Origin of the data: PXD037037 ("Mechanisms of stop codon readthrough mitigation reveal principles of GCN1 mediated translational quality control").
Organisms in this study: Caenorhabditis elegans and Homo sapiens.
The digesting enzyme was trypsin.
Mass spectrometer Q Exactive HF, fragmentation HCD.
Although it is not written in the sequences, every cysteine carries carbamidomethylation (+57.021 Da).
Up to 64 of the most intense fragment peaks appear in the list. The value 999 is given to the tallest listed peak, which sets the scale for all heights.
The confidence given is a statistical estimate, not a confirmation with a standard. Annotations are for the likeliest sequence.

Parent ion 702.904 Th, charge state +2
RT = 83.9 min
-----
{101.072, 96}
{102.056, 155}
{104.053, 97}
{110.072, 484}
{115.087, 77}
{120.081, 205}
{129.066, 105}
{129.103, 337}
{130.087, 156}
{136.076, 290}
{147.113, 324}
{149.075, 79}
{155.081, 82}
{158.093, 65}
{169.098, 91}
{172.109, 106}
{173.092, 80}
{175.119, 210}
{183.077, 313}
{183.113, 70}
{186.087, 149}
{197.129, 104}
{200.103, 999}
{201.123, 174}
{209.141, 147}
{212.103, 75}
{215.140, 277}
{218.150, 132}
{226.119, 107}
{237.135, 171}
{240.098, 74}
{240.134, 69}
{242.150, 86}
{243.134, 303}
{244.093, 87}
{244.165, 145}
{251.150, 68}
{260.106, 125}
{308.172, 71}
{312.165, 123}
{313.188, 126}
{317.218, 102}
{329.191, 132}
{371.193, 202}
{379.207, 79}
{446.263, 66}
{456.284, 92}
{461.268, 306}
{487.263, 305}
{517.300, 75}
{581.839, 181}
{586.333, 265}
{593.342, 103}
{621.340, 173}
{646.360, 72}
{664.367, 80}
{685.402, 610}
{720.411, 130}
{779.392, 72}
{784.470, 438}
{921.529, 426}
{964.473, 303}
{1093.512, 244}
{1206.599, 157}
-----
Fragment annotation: y1 (175.12), y3 (329.19), y5 (487.26), y6 (586.33), y7 (685.40), y8 (784.47), y9 (921.53), y9(2+) (461.27), y12(2+) (581.84), y13(2+) (646.36), b2 (243.13), b4 (371.19), b6 (621.34), b7 (720.41), y1-17 (158.09), y3-17 (312.17), a2 (215.14), a6 (593.34), AG-28 internal (101.07), AG internal (129.07), PG internal (155.08), HV-28 internal (209.14), HV internal (237.14), AGI internal (242.15), IH internal (251.15), GIH internal (308.17), AGIH internal (379.21), imm(E) (102.06), imm(H) (110.07)
Sequence: LEAGIHVVVGTPGR, high
Matched intensity: 50%
Backbone bonds with an ion: 10 of 13
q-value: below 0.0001
Protein: Eukaryotic initiation factor 4A (inf-1, P27639)
Taxon: Caenorhabditis elegans
Measured neutral mass: 1403.793 Da
Residues whose order the peaks leave open: A3-G4, G10-T11, P12-G13